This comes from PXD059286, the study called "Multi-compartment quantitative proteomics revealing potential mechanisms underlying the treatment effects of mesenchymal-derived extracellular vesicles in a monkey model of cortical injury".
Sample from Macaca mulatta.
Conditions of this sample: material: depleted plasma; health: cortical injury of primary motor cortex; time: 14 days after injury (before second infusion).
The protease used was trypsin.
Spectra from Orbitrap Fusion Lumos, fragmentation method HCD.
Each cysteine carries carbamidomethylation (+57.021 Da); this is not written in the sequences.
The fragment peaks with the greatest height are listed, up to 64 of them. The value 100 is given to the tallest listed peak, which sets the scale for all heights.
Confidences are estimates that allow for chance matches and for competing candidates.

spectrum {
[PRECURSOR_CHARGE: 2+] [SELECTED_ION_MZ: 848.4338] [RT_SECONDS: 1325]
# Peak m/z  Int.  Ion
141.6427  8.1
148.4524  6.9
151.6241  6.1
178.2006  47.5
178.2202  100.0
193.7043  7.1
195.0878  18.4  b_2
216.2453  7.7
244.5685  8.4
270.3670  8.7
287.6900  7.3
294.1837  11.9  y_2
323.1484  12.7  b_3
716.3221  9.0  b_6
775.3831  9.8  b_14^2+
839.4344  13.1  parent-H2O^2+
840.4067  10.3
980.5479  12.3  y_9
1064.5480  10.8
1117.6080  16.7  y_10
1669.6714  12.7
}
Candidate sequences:
1. GHQQQHGLGHGHKFK (0.90)
Mods: none
Error: +1.7 ppm
Bond coverage: 6 of 14
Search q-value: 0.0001
Neutral mass: 1694.853 Da
Stretches of unproven order: G1-H2, G7-K13